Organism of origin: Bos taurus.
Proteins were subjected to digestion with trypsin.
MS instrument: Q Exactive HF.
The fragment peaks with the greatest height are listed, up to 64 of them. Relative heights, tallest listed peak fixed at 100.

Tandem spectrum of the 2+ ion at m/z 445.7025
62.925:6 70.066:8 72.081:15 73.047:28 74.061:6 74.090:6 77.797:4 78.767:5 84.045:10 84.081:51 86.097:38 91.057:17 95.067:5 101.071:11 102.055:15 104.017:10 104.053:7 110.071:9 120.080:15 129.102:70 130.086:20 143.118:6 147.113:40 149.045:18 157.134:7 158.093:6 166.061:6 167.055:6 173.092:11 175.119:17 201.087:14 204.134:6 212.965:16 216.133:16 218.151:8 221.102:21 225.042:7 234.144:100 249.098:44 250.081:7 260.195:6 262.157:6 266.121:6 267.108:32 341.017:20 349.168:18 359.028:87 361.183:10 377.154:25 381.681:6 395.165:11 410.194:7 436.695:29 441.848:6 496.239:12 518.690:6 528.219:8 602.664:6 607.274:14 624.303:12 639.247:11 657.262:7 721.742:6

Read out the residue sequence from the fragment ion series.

The precursor has m/z 445.7025 and charge 2+, which gives a neutral mass of 889.390 Da.

y-ion series, C-terminus onward, starting at 19.018 (water plus a proton):
y1 147.113: +128.095 = K
y2 234.144: +87.031 = S
y3 349.168: +115.024 = D
y4 496.239: +147.071 = F
y5 624.303: +128.064 = Q
From the last y ion to the whole peptide (MH+): 266.09 = a gap (could be E + H, in either order)

b ions: N-terminus first, starting mass one proton (1.007):
b2 267.108: +266.101 = a gap (could be E + H, in either order)
b3 395.165: +128.057 = Q
b5 657.262: +262.097 = a gap (could be D + F, or M + M, in either order)
Whole peptide (MH+, less water) minus the last b ion: 215.13 = a gap (could be K + S, in either order)

Together the steps give [266.101]QFDSK, with each open stretch written as its mass.

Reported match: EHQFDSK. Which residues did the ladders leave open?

266.101: EH, 266.102 by calculation
Peptide mass: 889.393 Da (calculated).

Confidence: confident
Interpreted peaks: 147.113 [y1] | 234.144 [y2] | 349.168 [y3] | 496.239 [y4] | 624.303 [y5] | 267.108 [b2] | 395.165 [b3] | 657.262 [b5] | 129.102 [y1-H2O] | 130.086 [y1-NH3] | 216.133 [y2-H2O] | 607.274 [y5-NH3] | 249.098 [b2-H2O] | 377.154 [b3-H2O] | 639.247 [b5-H2O] | 102.055 [a1] | 436.695 [precursor-H2O^2+] | 528.219 [int(HQFD)] | 84.045 [imm(E-H2O)] | 84.081 [imm(K-NH3)] | 101.071 [imm(Q)] | 110.071 [imm(H)] | 120.080 [imm(F)]